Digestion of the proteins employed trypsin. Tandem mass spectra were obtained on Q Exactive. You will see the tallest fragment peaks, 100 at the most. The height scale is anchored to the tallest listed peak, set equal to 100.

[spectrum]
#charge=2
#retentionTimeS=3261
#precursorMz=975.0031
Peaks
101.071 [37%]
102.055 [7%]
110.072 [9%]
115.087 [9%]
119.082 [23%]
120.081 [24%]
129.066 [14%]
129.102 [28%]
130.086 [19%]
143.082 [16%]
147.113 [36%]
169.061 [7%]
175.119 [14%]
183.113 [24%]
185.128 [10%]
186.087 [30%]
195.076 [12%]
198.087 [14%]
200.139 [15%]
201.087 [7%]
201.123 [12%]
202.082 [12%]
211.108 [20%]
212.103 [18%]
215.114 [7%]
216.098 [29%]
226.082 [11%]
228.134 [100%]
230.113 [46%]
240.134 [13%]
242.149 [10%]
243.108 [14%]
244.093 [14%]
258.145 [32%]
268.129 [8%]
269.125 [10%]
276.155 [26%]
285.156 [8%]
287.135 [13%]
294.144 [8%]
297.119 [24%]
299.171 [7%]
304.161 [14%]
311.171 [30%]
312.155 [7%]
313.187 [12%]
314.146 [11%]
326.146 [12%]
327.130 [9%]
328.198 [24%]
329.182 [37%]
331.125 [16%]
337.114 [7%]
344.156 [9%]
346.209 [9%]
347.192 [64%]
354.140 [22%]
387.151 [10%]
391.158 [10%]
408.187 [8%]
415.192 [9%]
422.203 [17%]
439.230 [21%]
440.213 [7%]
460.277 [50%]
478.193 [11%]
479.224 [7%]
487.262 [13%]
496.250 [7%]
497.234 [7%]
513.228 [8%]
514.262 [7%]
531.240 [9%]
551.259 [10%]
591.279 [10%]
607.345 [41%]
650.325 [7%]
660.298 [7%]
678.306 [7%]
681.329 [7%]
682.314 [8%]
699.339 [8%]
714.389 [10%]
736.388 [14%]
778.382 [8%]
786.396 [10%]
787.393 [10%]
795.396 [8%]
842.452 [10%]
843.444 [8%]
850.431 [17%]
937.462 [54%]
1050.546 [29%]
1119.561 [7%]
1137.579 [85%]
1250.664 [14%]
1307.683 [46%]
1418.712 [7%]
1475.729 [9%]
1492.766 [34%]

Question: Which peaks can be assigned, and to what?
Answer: 147.113 is y1 +K; 276.155 is y2 +E; 347.192 is y3 +A; 460.277 is y4 +L; 607.345 is y5 +F; 736.388 is y6 +E; 850.431 is y7 +N; 937.462 is y8 +S; 1050.546 is y9 +L; 1137.579 is y10 +S; 1250.664 is y11 +I; 1307.683 is y12 +G; 1492.766 is y14 +GQ; 228.134 is b2 +LN; 329.182 is b3 +T; 514.262 is b5 +QG; 699.339 is b7 +QG; 129.102 is y1-H2O; 130.086 is y1-NH3; 258.145 is y2-H2O; 1119.561 is y10-H2O; 1418.712 is y13-NH3; 1475.729 is y14-NH3; 211.108 is b2-NH3; 311.171 is b3-H2O; 312.155 is b3-NH3; 439.230 is b4-H2O; 440.213 is b4-NH3; 496.250 is b5-H2O; 497.234 is b5-NH3; 681.329 is b7-H2O; 682.314 is b7-NH3; 795.396 is b8-NH3; 200.139 is a2; 183.113 is int IS-H2O; 185.128 is int LA; 186.087 is int QG; 198.087 is int NT-H2O; 201.087 is int AE; 201.123 is int IS; 202.082 is int SN; 212.103 is int TQ-H2O; 216.098 is int NT; 226.082 is int NE-H2O; 230.113 is int TQ; 243.108 is int GQG; 244.093 is int NE; 269.125 is int TQG-H2O; 287.135 is int TQG; 299.171 is int QGI; 314.146 is int QGQ; 326.146 is int NTQ-H2O; 331.125 is int SNE; 344.156 is int NTQ; 391.158 is int NEF; 415.192 is int TQGQ; 478.193 is int SNEF; 101.071 is Q immonium; 102.055 is E immonium; 120.081 is F immonium

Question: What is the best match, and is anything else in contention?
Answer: LNTQGQGISLSNEFLAEK 99%
Another precursor seems to contribute: AAEDVIFGHDEVTTGAGNDLQQVTGM[Oxidation]AR [z=3] - 143.082 is b2; 175.119 is y1; 387.151 is b4; 551.259 is y5; 650.325 is y6; 778.382 is y7